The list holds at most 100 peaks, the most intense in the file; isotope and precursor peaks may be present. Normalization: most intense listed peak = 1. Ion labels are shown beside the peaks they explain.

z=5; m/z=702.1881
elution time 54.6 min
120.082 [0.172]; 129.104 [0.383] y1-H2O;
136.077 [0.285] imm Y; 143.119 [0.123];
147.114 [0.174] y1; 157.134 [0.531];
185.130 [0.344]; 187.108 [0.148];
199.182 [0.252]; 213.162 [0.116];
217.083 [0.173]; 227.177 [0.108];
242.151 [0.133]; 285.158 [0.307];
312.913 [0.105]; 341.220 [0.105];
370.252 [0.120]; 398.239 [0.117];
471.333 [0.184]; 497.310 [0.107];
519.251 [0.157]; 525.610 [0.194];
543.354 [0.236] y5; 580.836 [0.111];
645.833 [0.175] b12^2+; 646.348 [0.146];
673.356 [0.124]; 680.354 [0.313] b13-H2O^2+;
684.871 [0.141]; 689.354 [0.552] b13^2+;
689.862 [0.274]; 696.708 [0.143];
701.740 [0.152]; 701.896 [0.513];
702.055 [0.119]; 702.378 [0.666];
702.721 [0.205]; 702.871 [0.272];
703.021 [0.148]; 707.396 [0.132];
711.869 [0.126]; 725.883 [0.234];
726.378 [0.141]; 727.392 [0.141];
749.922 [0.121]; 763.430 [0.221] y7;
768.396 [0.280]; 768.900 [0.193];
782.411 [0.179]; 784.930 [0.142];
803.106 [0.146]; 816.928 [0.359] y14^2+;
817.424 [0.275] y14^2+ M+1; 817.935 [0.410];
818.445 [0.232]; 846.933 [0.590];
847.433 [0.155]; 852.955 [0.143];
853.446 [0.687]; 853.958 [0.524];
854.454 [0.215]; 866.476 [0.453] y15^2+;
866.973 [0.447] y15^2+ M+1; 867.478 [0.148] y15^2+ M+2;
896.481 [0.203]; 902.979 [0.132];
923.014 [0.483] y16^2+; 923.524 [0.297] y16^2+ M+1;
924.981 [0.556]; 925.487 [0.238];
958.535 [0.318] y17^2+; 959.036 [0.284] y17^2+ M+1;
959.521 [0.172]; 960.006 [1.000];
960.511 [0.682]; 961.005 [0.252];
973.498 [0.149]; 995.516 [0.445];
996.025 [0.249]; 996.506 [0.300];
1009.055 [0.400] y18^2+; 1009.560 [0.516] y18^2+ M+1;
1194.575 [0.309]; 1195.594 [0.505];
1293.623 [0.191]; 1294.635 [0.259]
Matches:
1. VHKPEEVVSLGDSITALVLRVENEEGYPVLSK (90%)
Modified residues: none
Chemical formula: C156H256N40O51
Mass error: +10.6 ppm
Species: Acididesulfobacillus acetoxydans

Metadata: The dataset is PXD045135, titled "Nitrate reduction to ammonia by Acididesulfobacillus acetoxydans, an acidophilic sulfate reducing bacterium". Sample origin: Acididesulfobacillus acetoxydans. The sample: strain: DSM 29876; material: cells; medium: anoxic basal medium with glycerol and yeast extract; time: mid-exponential phase; treatment: nitrate as electron acceptor (20 mM nitrate). Protein cleavage by trypsin. Instrument: Orbitrap Exploris 480, HCD.